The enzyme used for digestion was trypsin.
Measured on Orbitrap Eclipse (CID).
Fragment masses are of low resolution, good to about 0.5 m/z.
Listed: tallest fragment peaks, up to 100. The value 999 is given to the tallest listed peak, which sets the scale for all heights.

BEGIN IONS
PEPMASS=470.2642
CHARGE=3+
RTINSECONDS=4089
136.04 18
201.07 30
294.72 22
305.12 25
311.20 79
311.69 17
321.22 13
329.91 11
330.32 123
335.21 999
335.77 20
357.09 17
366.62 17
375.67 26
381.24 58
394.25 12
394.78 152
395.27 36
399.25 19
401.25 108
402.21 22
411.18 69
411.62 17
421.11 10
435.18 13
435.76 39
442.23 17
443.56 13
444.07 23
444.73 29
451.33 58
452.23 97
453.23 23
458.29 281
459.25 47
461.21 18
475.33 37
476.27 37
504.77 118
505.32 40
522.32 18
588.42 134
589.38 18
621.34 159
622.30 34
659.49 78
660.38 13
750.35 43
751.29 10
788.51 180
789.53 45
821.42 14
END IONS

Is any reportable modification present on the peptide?
Yes. Mods: a TMTpro tag on the N-terminus.

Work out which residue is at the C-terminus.
R (arginine).

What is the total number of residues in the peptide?
Its length is 10 residues.

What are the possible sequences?
(tmtpro)-GILAEYGPER
Certainty: secure

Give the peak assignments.
311.20: y5++ | 330.32: b4++ | 375.67: y6++ | 394.78: b5++ | 401.25: y3 | 411.18: y7++ | 458.29: y4 | 459.25: y4 M+1 | 475.33: b2 | 504.77: b7++ | 588.42: b3 | 589.38: b3 M+1 | 621.34: y5 | 622.30: y5 M+1 | 659.49: b4 | 660.38: b4 M+1 | 750.35: y6 | 751.29: y6 M+1 | 788.51: b5 | 789.53: b5 M+1 | 821.42: y7

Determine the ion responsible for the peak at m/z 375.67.
That's y6++ at m/z 375.67, in other words the last 6 residues (EYGPER), charge 2+.

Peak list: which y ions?
y3, y4, y5, y6 and y7.

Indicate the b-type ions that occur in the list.
b2, b3, b4, b5 and b7.